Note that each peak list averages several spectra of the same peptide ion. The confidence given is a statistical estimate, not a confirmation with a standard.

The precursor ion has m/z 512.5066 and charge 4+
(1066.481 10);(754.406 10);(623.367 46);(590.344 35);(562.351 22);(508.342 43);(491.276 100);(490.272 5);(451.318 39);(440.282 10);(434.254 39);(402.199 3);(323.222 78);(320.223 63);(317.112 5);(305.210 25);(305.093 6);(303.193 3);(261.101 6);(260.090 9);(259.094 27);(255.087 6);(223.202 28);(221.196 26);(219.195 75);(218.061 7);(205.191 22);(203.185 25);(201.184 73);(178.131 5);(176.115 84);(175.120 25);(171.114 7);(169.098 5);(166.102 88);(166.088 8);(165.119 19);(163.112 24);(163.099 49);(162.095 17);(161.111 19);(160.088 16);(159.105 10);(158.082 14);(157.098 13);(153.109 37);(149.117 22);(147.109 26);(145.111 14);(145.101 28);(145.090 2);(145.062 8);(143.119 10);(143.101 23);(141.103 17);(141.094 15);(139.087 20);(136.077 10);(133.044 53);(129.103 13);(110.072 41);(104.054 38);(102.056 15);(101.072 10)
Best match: [iTRAQ8plex]-EGVC[Carbamidomethyl]GSDGLNMN[Deamidated]GK[iTRAQ8plex]
Probability correct: 99%
PTMs: an iTRAQ 8-plex tag on the N-terminus, carbamidomethylation on C4, deamidation on N12 and an iTRAQ 8-plex tag on K14; Formula: C69[13C]14H139N23[15N]2O30S2; Calculated monoisotopic mass: 2045.9971 Da; Bond coverage: 8 of 13; Protein match: Succinate dehydrogenase iron-sulfur subunit (sdhB, P07014); Location: 57-70; Taxon: Escherichia coli; Residues whose order the peaks leave open: C4-G8, L9-N10
What each peak is: [(102.056, "immonium E"), (104.054, "immonium M"), (133.044, "immonium C(cam)"), (260.090, "internal-GSD"), (305.093, "internal-C[Carbamidomethyl]GS"), (305.210, "cleaved tag"), (317.112, "internal-GSDG"), (434.254, "b1"), (451.318, "y1"), (491.276, "b2"), (508.342, "y2"), (562.351, "a3"), (590.344, "b3"), (623.367, "y3"), (754.406, "y4"), (1066.481, "b8")]

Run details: Sample origin: Escherichia coli. The fragmentation method was HCD.